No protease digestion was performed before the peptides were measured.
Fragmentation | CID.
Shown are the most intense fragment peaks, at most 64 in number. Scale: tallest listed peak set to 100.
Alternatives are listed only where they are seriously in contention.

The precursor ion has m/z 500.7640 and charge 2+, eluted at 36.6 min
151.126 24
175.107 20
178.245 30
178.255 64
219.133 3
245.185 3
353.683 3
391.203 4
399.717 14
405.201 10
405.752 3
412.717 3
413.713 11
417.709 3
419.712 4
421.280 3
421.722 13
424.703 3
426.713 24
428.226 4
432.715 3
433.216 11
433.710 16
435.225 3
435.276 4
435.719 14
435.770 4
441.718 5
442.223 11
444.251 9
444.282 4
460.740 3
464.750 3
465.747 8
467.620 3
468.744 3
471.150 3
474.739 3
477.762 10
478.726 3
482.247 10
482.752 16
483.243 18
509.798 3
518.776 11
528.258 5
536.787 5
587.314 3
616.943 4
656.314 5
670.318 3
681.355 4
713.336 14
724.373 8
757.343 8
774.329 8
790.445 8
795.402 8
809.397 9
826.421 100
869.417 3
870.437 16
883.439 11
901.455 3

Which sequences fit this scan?
YLHNQGIGV
Chance of being right: 99%

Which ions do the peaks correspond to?
b7 = 826.421, y2 = 175.107, b8-NH3 2+ = 433.710, b6 = 713.336, b7 2+ = 413.713, b8 = 883.439, b8 2+ = 442.223, b8-H2O 2+ = 433.216, b7-NH3 2+ = 405.201, b7-NH3 = 809.397, y7 = 724.373, b5 = 656.314, b4 = 528.258, y6 = 587.314

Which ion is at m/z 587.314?
The peak at m/z 587.314 is y6: the last 6 residues (NQGIGV), charge 1+.

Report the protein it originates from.
Mitotic checkpoint serine/threonine-protein kinase BUB1 beta (BUB1B, O60566), residues 141 to 149.

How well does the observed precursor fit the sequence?
Theory gives m/z 500.7642; the error is then -0.3 ppm.

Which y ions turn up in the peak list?
y2, y6 and y7.